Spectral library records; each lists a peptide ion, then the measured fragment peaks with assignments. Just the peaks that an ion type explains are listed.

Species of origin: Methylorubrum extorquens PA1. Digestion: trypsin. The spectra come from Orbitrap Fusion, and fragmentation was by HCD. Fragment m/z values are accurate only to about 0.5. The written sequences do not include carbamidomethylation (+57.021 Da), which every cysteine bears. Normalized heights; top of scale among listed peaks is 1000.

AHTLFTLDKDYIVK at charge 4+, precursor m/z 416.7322
120.1 1000 immonium F
129.2 500 y1-H2O
497.7 360 y8++
147.1 350 y1
246.1 280 y2
209.0 276 b2
405.2 224 b4-H2O
310.1 219 b3
570.3 199 b5
359.3 179 y3
423.2 176 b4
522.3 162 y4
136.2 151 immonium Y
ID confidence: 99%

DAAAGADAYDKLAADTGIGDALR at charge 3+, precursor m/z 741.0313
947.2 1000 y19++
187.1 723 b2
258.1 680 b3
982.8 471 y20++
159.1 382 a2
359.3 359 y3
988.7 351 y10
531.3 338 y5
917.6 316 y9
136.2 312 immonium Y
708.3 308 y14++
329.2 281 b4
802.7 262 y8
883.1 238 y17++
1059.5 231 y11
865.4 220 b19-H2O++
701.5 197 y7
582.2 195 b12++
ID confidence: 99%

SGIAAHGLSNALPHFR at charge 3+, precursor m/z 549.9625
556.3 1000 y4
557.3 383 y4 isotope
625.1 313 y11++
979.6 264 b11
175.1 143 y1
528.0 141 y9++
651.4 134 y5-H2O or y12-H2O++
459.2 116 y3
258.0 115 b3
490.3 114 b11++
454.6 108 b10++
ID confidence: 99%

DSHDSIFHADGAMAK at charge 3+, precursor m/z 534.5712
627.4 1000 b12++
467.4 956 y13+++
147.2 673 y1
129.1 520 y1-H2O
591.6 348 b11++
663.2 340 y7
400.9 333 y8++
110.2 305 immonium H
592.3 303 y6
496.7 300 b9-H2O++ or y14+++
618.3 276 b12-H2O++
474.3 247 y9++
470.3 214 b8++
505.7 210 b9++
632.1 193 y12++
700.8 193 y13++
583.0 169 b11-H2O++
477.1 135 y5
120.1 132 immonium F
693.2 131 b13++
ID confidence: 99%